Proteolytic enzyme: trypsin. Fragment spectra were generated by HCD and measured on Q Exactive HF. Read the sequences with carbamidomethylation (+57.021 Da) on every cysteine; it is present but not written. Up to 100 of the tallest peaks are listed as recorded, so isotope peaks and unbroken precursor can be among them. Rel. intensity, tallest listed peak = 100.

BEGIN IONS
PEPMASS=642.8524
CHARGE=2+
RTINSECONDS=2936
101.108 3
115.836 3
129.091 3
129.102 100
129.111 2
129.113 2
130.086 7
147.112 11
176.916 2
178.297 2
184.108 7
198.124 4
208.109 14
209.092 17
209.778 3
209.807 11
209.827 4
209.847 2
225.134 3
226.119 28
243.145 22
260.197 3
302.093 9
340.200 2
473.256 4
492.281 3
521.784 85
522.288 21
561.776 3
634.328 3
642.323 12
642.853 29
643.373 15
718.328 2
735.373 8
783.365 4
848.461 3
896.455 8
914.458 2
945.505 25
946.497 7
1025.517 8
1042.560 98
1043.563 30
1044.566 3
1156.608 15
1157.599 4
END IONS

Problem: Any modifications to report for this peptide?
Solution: None to report.

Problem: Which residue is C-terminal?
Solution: K, lysine.

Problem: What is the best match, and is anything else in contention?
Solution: KNPPINETMLK 0.99

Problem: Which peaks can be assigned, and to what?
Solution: 101.108 = a1, 129.102 = y1-H2O, 130.086 = y1-NH3, 147.112 = y1, 225.134 = b2-H2O, 226.119 = b2-NH3, 243.145 = b2, 260.197 = y2, 340.200 = b3, 473.256 = y8²⁺, 492.281 = y4, 521.784 = y9²⁺, 522.288 = y9²⁺+i, 634.328 = prec-NH3²⁺, 642.853 = prec²⁺, 735.373 = y6, 848.461 = y7, 945.505 = y8, 1025.517 = b9, 1042.560 = y9, 1043.563 = y9+i, 1044.566 = y9+2i, 1156.608 = y10

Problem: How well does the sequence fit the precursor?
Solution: The theoretical m/z is 642.8527, which gives an error of -0.4 ppm.

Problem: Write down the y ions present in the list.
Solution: y1, y2, y4, y6, y7, y8, y9 and y10.

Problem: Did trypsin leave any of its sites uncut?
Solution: The missed-cleavage count is 1, with no cut after K1.

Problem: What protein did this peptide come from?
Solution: UPF0154 protein BSQ49_06775 (BSQ49_06775, A0A3S6QPF3, Liquorilactobacillus hordei), residues 35 to 45.